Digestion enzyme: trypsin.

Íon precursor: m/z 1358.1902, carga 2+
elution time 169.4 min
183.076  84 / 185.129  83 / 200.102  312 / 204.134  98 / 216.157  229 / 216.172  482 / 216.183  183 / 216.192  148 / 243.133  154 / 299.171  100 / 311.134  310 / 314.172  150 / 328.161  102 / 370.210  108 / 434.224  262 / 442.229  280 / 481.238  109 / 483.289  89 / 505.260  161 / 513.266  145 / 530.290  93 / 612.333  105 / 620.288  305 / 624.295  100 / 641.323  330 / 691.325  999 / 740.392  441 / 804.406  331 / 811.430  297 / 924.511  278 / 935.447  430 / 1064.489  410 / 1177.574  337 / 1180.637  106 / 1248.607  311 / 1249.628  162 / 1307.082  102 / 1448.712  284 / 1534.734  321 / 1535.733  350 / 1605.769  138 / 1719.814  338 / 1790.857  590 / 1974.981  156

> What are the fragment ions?
185.129: internal-AL | 200.102: internal-AQ | 204.134: y2 | 243.133: b2 | 299.171: internal-AQV | 314.172: b3 | 370.210: internal-AQVA | 434.224: y4 | 442.229: internal-QALE | 505.260: y5 | 620.288: y6 | 624.295: b6-H2O | 691.325: y7 | 804.406: y8 | 935.447: y9 | 1064.489: y10 | 1177.574: y11 | 1248.607: y12 | 1534.734: y15 | 1535.733: y15 M+1 | 1605.769: y16 | 1719.814: y17 | 1790.857: y18 | 1974.981: y20

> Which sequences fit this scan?
LEAEAQVALANASAQALEMIADATEGK (prob. 0.90)

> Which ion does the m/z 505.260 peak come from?
At m/z 505.260: y5, corresponding to the last 5 residues (ATEGK), charge 1+.

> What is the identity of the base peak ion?
The ion at m/z 691.325 is y7, corresponding to the last 7 residues (ADATEGK), charge 1+.